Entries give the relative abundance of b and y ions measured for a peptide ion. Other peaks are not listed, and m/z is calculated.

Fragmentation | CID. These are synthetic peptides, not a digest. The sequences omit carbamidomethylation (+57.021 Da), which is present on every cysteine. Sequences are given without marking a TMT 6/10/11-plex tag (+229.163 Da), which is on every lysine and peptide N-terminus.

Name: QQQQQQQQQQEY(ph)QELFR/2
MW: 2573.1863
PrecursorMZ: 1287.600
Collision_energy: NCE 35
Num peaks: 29
358.229 6 b1
435.271 17 y3
486.287 37 b2
564.314 21 y4
596.755 2 y8²⁺
614.346 49 b3
660.785 1 y9²⁺
692.373 24 y5
724.814 3 y10²⁺
742.405 56 b4
788.843 2 y11²⁺
852.872 5 y12²⁺
870.463 89 b5
916.902 2 y13²⁺
935.402 94 y6
980.931 14 y14²⁺
998.522 89 b6
1044.960 3 y15²⁺
1064.445 30 y7
1126.580 100 b7
1192.503 9 y8
1254.639 95 b8
1382.697 82 b9
1448.621 1 y10
1510.756 48 b10
1576.679 1 y11
1639.799 65 b11
1832.796 2 y13
1882.828 14 b12

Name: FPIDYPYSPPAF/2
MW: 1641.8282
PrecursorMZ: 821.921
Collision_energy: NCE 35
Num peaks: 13
334.176 5 y3
377.239 2 b1
431.229 73 y4
518.261 14 y5
587.375 3 b3
702.402 4 b4
778.377 32 y7
865.466 36 b5
941.440 3 y8
1056.467 1 y9
1125.582 23 b7
1212.614 100 b8
1266.604 2 y11

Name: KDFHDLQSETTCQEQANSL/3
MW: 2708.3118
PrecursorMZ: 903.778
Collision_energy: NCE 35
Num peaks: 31
333.177 1 y3
351.731 14 b2²⁺
493.795 7 b4²⁺
532.273 3 y5
551.308 32 b5²⁺
587.428 3 b1
607.850 12 b6²⁺
661.315 1 y6
671.880 38 b7²⁺
702.455 5 b2
715.396 8 b8²⁺
779.917 58 b9²⁺
789.374 4 y7
830.441 67 b10²⁺
849.523 4 b3
880.965 22 b11²⁺
930.905 1 y16²⁺
949.404 4 y8
960.980 23 b12²⁺
986.582 1 b4
1025.009 58 b13²⁺
1050.452 4 y9
1089.531 100 b14²⁺
1101.609 5 b5
1151.500 3 y10
1153.560 89 b15²⁺
1189.078 92 b16²⁺
1246.100 10 b17²⁺
1280.542 3 y11
1367.574 3 y12
1608.717 1 y14

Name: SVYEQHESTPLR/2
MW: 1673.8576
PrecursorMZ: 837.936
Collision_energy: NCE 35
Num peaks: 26
317.202 30 b1
385.256 25 y3
416.271 36 b2
420.222 2 y7²⁺
486.303 11 y4
487.251 48 b6²⁺
551.772 41 b7²⁺
573.336 86 y5
579.334 34 b3
595.288 11 b8²⁺
630.304 5 y10²⁺
645.812 11 b9²⁺
679.839 9 y11²⁺
694.338 7 b10²⁺
702.378 30 y6
708.377 100 b4
750.880 30 b11²⁺
967.496 68 y8
973.494 32 b6
1096.538 43 y9
1102.537 75 b7
1189.569 20 b8
1259.601 73 y10
1290.616 23 b9
1358.670 34 y11
1500.753 25 b11

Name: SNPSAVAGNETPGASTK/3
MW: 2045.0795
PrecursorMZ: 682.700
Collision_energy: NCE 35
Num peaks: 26
376.276 16 y1
395.237 62 y6²⁺
431.245 5 b2
445.761 19 y7²⁺
477.323 17 y2
510.282 1 y8²⁺
528.298 6 b3
564.355 39 y3
567.304 4 y9²⁺
595.814 9 y10²⁺
615.330 11 b4
631.333 8 y11²⁺
635.393 11 y4
686.367 8 b5
692.414 13 y5
785.435 46 b6
789.467 100 y6
808.428 1 y15²⁺
856.473 20 b7
890.514 25 y7
913.494 8 b8
1019.557 2 y8
1027.537 6 b9
1156.580 8 b10
1190.621 1 y10
1257.627 21 b11

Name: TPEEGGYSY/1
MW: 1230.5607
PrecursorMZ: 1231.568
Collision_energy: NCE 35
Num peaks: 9
546.219 2 y5
557.313 19 b3
675.262 3 y6
686.356 36 b4
743.377 13 b5
800.399 25 b6
901.357 100 y8
963.462 63 b7
1050.494 49 b8

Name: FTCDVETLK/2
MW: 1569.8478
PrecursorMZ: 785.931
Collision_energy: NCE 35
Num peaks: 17
376.276 30 y1
377.239 18 b1
478.286 8 b2
489.360 14 y2
547.292 1 y7²⁺
590.407 35 y3
638.317 6 b3
719.450 21 y4
753.344 100 b4
818.518 70 y5
852.412 17 b5
933.545 12 y6
981.455 34 b6
1082.503 15 b7
1093.576 16 y7
1194.624 35 y8
1195.587 24 b8

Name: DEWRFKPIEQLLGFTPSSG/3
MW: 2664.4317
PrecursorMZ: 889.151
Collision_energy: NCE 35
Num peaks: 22
345.197 7 b1
347.156 19 y4
448.204 9 y5
474.240 8 b2
652.294 4 y7
660.319 8 b3
765.378 10 y8
765.945 8 b8²⁺
816.420 4 b4
830.467 28 b9²⁺
851.982 13 y14²⁺
894.496 20 b10²⁺
951.038 27 b11²⁺
1006.520 3 y10
1007.580 65 b12²⁺
1036.091 69 b13²⁺
1096.607 25 y17²⁺
1109.625 88 b14²⁺
1160.149 100 b15²⁺
1161.128 36 y18²⁺
1252.191 2 b17²⁺
1320.746 3 b6

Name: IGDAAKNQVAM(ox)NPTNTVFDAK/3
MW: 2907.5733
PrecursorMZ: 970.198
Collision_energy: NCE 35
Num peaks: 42
343.254 4 b1
376.276 13 y1
447.313 61 y2
515.303 57 b3
562.340 13 y3
564.843 9 b7²⁺
586.340 4 b4
611.337 4 y9²⁺
628.872 30 b8²⁺
657.377 4 b5
678.406 43 b9²⁺
709.408 43 y4
713.925 35 b10²⁺
787.442 22 b11²⁺
808.477 26 y5
844.464 74 b12²⁺
892.990 4 b13²⁺
909.524 22 y6
943.514 100 b14²⁺
947.980 13 y15²⁺
1000.535 17 b15²⁺
1014.635 4 b6
1023.567 17 y7
1051.059 17 b16²⁺
1100.594 22 b17²⁺
1124.615 9 y8
1126.609 4 y16²⁺
1128.678 4 b7
1174.128 13 b18²⁺
1197.646 70 y18²⁺
1221.668 48 y9
1231.641 61 b19²⁺
1256.736 9 b8
1267.160 4 b20²⁺
1283.670 9 y20²⁺
1335.711 17 y10
1355.805 9 b9
1426.842 9 b10
1482.746 4 y11
1553.783 4 y12
1573.877 4 b11
1687.920 4 b12

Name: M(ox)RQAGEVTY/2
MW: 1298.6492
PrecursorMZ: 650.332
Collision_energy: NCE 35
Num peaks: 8
283.129 17 y2
459.737 42 b6²⁺
509.271 42 b7²⁺
533.307 8 b2
559.795 100 b8²⁺
568.261 17 y5
918.466 8 b6
1017.535 17 b7

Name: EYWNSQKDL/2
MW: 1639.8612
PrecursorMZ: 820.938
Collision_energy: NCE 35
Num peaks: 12
359.213 8 b1
522.276 8 b2
604.387 4 y3
697.877 13 b7²⁺
708.355 6 b3
732.445 3 y4
755.391 100 b8²⁺
909.430 2 b5
933.520 9 y6
1037.489 3 b6
1119.600 9 y7
1282.663 9 y8

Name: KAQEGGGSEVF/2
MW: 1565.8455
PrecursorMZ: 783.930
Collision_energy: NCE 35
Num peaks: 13
394.197 2 y3
486.798 2 b5²⁺
515.308 3 b6²⁺
543.819 4 b7²⁺
587.428 14 b1
652.294 100 y7
658.465 2 b2
701.391 65 b10²⁺
915.566 4 b4
972.588 1 b5
1086.631 1 b7
1173.663 1 b8
1302.705 2 b9